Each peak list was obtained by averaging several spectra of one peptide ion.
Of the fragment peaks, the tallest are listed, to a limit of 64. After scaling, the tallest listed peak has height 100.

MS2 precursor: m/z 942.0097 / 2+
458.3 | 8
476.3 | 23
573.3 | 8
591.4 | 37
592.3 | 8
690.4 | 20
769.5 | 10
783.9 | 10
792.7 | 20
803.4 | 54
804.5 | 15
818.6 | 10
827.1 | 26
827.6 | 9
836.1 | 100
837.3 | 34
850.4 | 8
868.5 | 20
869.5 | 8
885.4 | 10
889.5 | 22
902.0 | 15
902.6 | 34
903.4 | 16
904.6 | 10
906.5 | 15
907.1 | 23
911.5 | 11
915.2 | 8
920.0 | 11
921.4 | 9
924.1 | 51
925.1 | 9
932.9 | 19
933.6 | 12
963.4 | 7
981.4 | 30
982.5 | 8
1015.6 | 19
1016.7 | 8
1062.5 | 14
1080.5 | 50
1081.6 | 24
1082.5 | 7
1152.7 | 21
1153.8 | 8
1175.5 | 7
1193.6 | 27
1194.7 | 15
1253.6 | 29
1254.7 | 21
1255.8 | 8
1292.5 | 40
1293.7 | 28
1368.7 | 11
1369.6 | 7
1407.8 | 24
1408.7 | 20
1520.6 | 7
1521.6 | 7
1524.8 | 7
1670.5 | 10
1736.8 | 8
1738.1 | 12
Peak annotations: 458.3 (y4-H2O+) | 476.3 (y4+) | 573.3 (y5-H2O+) | 591.4 (y5+) | 592.3 (y5+ isotope) | 690.4 (y6+) | 792.7 (y15++) | 803.4 (y7+) | 804.5 (y7+ isotope) | 836.1 (y16++) | 850.4 (b9-H2O+) | 868.5 (b9+) | 869.5 (b9+ isotope) | 885.4 (y17++ or y8-NH3+) | 902.6 (y8+) | 903.4 (y8+ isotope) | 932.9 (precursor-H2O++) | 963.4 (b10-H2O+) | 981.4 (b10+) | 982.5 (b10+ isotope) | 1015.6 (y9+) | 1016.7 (y9+ isotope) | 1062.5 (b11-H2O+) | 1080.5 (b11+) | 1081.6 (b11+ isotope) | 1152.7 (y10+) | 1153.8 (y10+ isotope) | 1175.5 (b12-H2O+) | 1193.6 (b12+) | 1194.7 (b12+ isotope) | 1253.6 (y11+) | 1254.7 (y11+ isotope) | 1292.5 (b13+) | 1293.7 (b13+ isotope) | 1368.7 (y12+) | 1369.6 (y12+ isotope) | 1407.8 (b14+) | 1408.7 (b14+ isotope) | 1736.8 (b17+)
Possible sequences: {"LVSGGTDTHLVLVDLTDK": "almost certain"}
Elemental formula: C82H139N21O29
Theoretical neutral mass: 1882.0048 Da
Explained intensity: 70%
Backbone bonds with an ion: 12 of 17
Protein: Serine hydroxymethyltransferase, mitochondrial (shm2, Q10104)
Residues: 356-373
Protein's organism: Schizosaccharomyces pombe
Order taken from the database: L1-V2, G4-T6, L15-D17

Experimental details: The analysed material came from Schizosaccharomyces pombe. Dissociation method: CID. MS2 resolution: low (0.5 m/z tolerance).